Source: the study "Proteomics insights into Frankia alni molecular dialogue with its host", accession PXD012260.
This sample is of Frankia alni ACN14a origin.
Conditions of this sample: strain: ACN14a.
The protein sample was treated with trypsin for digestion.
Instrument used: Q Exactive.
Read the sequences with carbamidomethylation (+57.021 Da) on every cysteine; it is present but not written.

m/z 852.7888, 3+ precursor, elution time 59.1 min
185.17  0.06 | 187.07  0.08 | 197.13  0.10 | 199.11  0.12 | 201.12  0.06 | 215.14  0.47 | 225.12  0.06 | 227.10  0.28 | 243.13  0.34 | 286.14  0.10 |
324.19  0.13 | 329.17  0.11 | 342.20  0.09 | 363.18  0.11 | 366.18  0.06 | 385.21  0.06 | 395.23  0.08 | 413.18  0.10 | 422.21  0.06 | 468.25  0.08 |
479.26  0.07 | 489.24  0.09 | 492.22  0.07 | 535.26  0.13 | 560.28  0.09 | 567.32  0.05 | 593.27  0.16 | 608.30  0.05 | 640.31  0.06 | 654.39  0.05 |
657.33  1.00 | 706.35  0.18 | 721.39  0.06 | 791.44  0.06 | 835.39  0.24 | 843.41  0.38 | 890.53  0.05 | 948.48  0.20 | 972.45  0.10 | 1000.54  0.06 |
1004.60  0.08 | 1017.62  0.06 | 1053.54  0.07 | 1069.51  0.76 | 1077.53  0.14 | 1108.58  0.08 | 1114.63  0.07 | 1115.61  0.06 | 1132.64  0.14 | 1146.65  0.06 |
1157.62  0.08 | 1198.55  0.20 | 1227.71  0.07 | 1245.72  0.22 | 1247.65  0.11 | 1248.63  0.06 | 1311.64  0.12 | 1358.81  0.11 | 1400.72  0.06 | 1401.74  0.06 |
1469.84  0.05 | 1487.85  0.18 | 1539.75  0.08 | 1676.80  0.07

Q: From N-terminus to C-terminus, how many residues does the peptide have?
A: Residues: 23.

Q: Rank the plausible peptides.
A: {"EIVAAGLILHDIIEPEWPAGQER": "99%"}

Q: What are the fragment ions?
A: 489.24 -> y4, 560.28 -> y5 +A, 657.33 -> y6 +P, 329.17 -> y6^2, 843.41 -> y7 +W, 422.21 -> y7^2, 972.45 -> y8 +E, 1069.51 -> y9 +P, 535.26 -> y9^2, 1198.55 -> y10 +E, 1311.64 -> y11 +I, 1539.75 -> y13 +DI, 1676.80 -> y14 +H, 1157.62 -> y21^2, 243.13 -> b2 +EI, 342.20 -> b3 +V, 654.39 -> b7, 1017.62 -> b10 +ILH, 1132.64 -> b11 +D, 1245.72 -> b12 +I, 1358.81 -> b13 +I, 1487.85 -> b14 +E, 640.31 -> y6-NH3, 225.12 -> b2-H2O, 324.19 -> b3-H2O, 395.23 -> b4-H2O, 1114.63 -> b11-H2O, 1227.71 -> b12-H2O, 1469.84 -> b14-H2O, 215.14 -> a2, 199.11 -> int. EP-CO, 227.10 -> int. EP, 366.18 -> int. LHD, 413.18 -> int. PEW, 479.26 -> int. ILHD

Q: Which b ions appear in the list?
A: b2, b3, b7, b10, b11, b12, b13 and b14.